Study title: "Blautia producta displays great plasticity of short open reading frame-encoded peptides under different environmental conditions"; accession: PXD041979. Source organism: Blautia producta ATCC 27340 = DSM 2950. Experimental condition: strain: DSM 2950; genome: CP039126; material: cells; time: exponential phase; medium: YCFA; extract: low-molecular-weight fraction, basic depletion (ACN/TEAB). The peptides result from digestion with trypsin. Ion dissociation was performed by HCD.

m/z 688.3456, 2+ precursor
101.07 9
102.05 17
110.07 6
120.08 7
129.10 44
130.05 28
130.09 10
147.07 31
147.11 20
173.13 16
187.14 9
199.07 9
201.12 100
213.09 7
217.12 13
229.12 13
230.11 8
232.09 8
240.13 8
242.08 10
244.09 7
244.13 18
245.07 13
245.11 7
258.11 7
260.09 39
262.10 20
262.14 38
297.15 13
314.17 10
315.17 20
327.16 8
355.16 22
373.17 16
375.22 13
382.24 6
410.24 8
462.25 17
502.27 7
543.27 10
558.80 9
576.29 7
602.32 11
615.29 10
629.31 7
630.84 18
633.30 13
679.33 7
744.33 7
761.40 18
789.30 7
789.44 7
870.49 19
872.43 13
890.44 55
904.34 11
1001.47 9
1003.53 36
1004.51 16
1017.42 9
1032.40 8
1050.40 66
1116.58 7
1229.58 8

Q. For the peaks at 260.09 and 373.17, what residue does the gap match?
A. The match is leucine or isoleucine (L/I): gap 113.08, residue mass 113.08.

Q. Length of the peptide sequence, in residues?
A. 12 amino acid residues.

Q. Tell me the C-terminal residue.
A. Lysine, symbol K.

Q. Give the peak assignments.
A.
mz,ion
147.11,y(1) +K
262.14,y(2) +D
375.22,y(3) +L
633.30,y(5) +EE
761.40,y(6) +K
890.44,y(7) +E
1003.53,y(8) +I
502.27,y(8)(2+)
558.80,y(9)(2+) +L
602.32,y(10)(2+) +S
630.84,y(11)(2+) +G
260.09,b(3) +DGS
373.17,b(4) +L
615.29,b(6) +IE
872.43,b(8) +KE
1001.47,b(9) +E
1229.58,b(11) +LD
129.10,y(1)-H2O
130.09,y(1)-NH3
244.13,y(2)-H2O
245.11,y(2)-NH3
242.08,b(3)-H2O
355.16,b(4)-H2O
232.09,a(3)
679.33,prec-H2O(2+)
102.05,imm(E)

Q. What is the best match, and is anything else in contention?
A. DGSLIEKEELDK
Certainty: high

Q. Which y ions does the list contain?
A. y1, y2, y3, y5, y6, y7, y8, y9, y10 and y11.

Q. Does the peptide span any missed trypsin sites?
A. 1 in total, after K7.